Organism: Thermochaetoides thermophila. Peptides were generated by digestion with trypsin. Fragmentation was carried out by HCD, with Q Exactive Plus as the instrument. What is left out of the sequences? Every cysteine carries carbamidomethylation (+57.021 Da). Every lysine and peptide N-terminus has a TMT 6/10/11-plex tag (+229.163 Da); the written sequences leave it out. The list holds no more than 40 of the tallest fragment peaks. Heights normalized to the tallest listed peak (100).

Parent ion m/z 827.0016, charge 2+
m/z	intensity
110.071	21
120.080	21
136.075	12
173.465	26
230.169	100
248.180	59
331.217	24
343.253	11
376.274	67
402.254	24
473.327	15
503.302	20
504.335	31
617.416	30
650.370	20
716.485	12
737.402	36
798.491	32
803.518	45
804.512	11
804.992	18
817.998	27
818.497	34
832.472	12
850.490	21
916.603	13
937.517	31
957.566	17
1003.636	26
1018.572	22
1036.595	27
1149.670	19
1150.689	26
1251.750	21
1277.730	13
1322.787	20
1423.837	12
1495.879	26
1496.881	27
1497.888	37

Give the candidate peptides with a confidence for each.
TATFSISVLQK (0.99)

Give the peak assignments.
376.274 = y1+; 504.335 = y2+; 617.416 = y3+; 716.485 = y4+; 803.518 = y5+; 916.603 = y6+; 1003.636 = y7+; 1251.750 = y9+; 1322.787 = y10+; 331.217 = b1+; 402.254 = b2+; 503.302 = b3+; 650.370 = b4+; 737.402 = b5+; 850.490 = b6+; 937.517 = b7+; 1036.595 = b8+; 1149.670 = b9+; 1277.730 = b10+; 832.472 = b6-H2O+; 1018.572 = b8-H2O+; 817.998 = p-H2O++; 120.080 = Imm-F; 230.169 = intact tag; 818.497 = p-H2O++ isotope

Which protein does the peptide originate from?
ATP-dependent RNA helicase eIF4A (CTHT_0067210, G0SGQ7, Chaetomium thermophilum), residues 75 to 85.